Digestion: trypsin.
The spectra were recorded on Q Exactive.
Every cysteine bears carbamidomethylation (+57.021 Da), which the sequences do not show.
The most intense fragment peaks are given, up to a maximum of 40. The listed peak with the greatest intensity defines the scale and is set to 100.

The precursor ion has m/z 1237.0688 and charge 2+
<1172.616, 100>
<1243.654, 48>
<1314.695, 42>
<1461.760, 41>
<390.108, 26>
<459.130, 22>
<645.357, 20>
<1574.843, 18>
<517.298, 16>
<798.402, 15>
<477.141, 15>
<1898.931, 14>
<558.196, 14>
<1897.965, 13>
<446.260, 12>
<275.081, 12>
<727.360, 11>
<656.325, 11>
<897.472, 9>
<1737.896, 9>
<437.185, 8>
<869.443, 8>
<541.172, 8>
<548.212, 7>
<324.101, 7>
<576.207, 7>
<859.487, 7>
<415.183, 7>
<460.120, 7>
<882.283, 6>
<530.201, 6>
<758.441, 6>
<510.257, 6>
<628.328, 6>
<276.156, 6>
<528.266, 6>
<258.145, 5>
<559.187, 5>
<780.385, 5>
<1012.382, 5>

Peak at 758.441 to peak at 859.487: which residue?
Observed 101.046, residue mass 101.048, matched to threonine (T).

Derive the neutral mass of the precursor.
The calculation (m/z − 1.00728) × 2 returns 2472.123 Da.

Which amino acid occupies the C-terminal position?
K (lysine).

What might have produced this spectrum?
1. CNDSVCYLFAAPSETIQAAVEK - 0.99

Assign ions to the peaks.
y2-H2O at 258.145, b2 at 275.081, y2 at 276.156, internal CY at 324.101, b3 at 390.108, internal PSET at 415.183, internal CYL at 437.185, y4 at 446.260, b4-H2O at 459.130, b4 at 477.141, y5 at 517.298, internal PSETI at 528.266, a5 at 548.212, b5-H2O at 558.196, b5-NH3 at 559.187, b5 at 576.207, y6-NH3 at 628.328, y6 at 645.357, internal PSETIQ at 656.325, y7 at 758.441, y8 at 859.487, b7-NH3 at 882.283, b8 at 1012.382, y11 at 1172.616, y12 at 1243.654, y13 at 1314.695, y14 at 1461.760, y15 at 1574.843, y16 at 1737.896